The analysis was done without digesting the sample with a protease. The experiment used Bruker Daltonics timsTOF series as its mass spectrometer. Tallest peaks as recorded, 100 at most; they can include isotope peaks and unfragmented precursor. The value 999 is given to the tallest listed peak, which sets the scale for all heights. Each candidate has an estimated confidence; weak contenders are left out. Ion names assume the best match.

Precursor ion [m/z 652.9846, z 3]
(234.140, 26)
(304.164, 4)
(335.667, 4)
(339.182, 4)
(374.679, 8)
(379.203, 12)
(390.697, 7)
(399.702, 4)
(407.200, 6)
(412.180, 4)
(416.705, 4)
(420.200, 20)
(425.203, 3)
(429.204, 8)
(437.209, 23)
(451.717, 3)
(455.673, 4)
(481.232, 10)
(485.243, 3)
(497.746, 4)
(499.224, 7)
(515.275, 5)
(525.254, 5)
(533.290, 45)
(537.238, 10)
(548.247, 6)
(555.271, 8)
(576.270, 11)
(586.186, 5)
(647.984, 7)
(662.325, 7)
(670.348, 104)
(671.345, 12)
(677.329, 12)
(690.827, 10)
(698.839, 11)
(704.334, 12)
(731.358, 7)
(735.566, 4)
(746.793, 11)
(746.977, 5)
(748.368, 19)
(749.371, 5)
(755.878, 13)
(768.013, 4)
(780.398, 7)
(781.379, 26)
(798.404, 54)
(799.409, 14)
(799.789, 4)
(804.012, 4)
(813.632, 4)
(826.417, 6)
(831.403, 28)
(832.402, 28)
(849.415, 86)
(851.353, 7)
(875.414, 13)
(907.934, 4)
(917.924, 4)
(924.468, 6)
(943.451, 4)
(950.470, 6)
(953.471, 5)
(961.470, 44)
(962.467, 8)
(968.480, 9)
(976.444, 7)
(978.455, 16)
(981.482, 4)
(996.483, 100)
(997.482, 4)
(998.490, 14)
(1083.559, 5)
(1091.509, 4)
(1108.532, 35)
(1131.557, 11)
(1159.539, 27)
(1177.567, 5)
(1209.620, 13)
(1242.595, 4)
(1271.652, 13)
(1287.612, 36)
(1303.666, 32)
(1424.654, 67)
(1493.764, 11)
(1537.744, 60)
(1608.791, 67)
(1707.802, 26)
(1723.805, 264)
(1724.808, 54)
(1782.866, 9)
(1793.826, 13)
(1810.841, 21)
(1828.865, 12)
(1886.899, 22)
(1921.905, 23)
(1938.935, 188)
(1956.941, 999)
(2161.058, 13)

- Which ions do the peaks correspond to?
  y2: 234.140
internal-QHL: 379.203
y7-H2O++: 390.697
y7++: 399.702
internal-TFY: 412.180
b8-NH3++: 416.705
y4: 420.200
b8++: 425.203
internal-HLAD: 437.209
y8++: 481.232
y5-H2O: 515.275
y5: 533.290
y6: 670.348
y6 isotope: 671.345
b7: 748.368
b7 isotope: 749.371
y13-H2O++: 755.878
y7-H2O: 780.398
y7-NH3: 781.379
y7: 798.404
y7 isotope: 799.409
b8-H2O: 831.403
b8-H2O isotope: 832.402
b8: 849.415
y16++: 943.451
y8: 961.470
y8 isotope: 962.467
a9: 968.480
b9-H2O: 978.455
b9: 996.483
b9 isotope: 997.482
y9-NH3: 1091.509
y9: 1108.532
a10: 1131.557
b10: 1159.539
b11: 1287.612
b12: 1424.654
b13: 1537.744
b14: 1608.791
b15: 1723.805
b15 isotope: 1724.808
b16-NH3: 1793.826
b16: 1810.841
precursor: 1956.941

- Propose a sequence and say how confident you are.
  ANSRFATTFYQHLADSK
How sure: 0.99